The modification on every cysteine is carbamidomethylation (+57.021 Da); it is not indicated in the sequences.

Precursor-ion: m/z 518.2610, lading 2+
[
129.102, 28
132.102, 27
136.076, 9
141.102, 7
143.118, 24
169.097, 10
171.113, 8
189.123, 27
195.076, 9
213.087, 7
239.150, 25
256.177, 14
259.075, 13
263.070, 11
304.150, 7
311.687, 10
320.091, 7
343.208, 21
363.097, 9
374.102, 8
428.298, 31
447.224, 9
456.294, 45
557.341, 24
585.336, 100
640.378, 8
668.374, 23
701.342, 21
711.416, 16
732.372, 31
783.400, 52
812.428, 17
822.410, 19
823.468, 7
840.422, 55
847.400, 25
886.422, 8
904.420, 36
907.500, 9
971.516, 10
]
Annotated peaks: y1 (132.102), y2-H2O (171.113), y2 (189.123), b2-NH3 (239.150), b2 (256.177), int. M[Oxidation]D (263.070), y3 (304.150), int. M[Oxidation]DG (320.091), b3 (343.208), a4 (428.298), b4 (456.294), a5 (557.341), b5 (585.336), b6-CH4SO (668.374), b6 (732.372), b7-CH4SO (783.400), b8-CH4SO (840.422), b7 (847.400), b8 (904.420)
Sequence: VRSIEM[Oxidation]DGL (confidence 99%)
Modifications: oxidation on M6
Precursor mass error: +0.8 ppm
Intensity explained: 69%
Bond coverage: 7 of 8
Precursor neutral mass: 1034.507 Da
Residues the ladder does not order: V1-R2

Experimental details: Source species: Caenorhabditis elegans. Sample details: strain: syp-4::ha(ie29); gfp::cosa-1(meIs8); genotype: HA-tagged SYP-4, GFP-tagged COSA-1; material: meiotic nuclei from germline; time: young adult (48 hours after L1); medium: peptone-enriched nematode growth medium with E. coli OP50; treatment: bait: anti-HA antibody (SYP-4::HA); extract: anti-HA immunoprecipitation, in-gel digestion. Protease: chymotrypsin.